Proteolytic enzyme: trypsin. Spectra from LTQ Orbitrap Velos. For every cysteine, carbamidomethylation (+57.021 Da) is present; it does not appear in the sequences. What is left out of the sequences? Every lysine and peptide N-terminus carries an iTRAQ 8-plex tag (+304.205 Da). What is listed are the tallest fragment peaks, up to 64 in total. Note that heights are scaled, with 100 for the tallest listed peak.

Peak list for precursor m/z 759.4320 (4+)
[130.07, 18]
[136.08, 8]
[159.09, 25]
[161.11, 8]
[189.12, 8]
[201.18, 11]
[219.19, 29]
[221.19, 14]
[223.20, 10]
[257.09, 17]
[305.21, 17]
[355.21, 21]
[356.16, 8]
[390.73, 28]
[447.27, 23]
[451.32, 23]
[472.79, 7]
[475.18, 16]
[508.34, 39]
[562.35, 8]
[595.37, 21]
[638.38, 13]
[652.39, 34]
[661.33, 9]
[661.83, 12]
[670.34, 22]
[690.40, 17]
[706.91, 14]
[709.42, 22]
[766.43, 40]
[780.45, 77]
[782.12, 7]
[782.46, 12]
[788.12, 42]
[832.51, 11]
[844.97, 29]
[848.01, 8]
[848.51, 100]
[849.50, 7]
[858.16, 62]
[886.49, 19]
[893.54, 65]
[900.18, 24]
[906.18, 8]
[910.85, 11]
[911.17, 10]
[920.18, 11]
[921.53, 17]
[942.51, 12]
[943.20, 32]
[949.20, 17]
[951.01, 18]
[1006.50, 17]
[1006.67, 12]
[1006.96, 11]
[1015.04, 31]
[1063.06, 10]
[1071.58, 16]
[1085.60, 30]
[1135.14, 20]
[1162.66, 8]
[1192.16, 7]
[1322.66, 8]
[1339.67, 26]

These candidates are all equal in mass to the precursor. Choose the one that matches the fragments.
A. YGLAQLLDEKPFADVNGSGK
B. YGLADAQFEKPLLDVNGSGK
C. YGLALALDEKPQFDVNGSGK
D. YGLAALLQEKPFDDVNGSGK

Answer: D
For the b and y ions, the match counts are 10 for A, 10 for B, 13 for C and 19 for D.

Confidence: very high
Fragment annotation: 451.32 (y(1)) | 508.34 (y(2)) | 595.37 (y(3)) | 652.39 (y(4)) | 766.43 (y(5)) | 1339.67 (y(10)) | 670.34 (y(10)++) | 886.49 (y(11)++) | 951.01 (y(12)++) | 1015.04 (y(13)++) | 1071.58 (y(14)++) | 638.38 (b(3)) | 709.42 (b(4)) | 780.45 (b(5)) | 893.54 (b(6)) | 848.51 (b(10)++) | 1085.60 (b(14)++) | 1135.14 (b(15)++) | 1192.16 (b(16)++) | 1322.66 (y(10)-NH3) | 661.33 (y(10)-H2O++) | 661.83 (y(10)-NH3++) | 942.51 (y(12)-NH3++) | 1063.06 (y(14)-NH3++) | 475.18 (int. PFDD) | 562.35 (int. EK) | 690.40 (int. QEK) | 136.08 (imm. Y) | 305.21 (whole tag)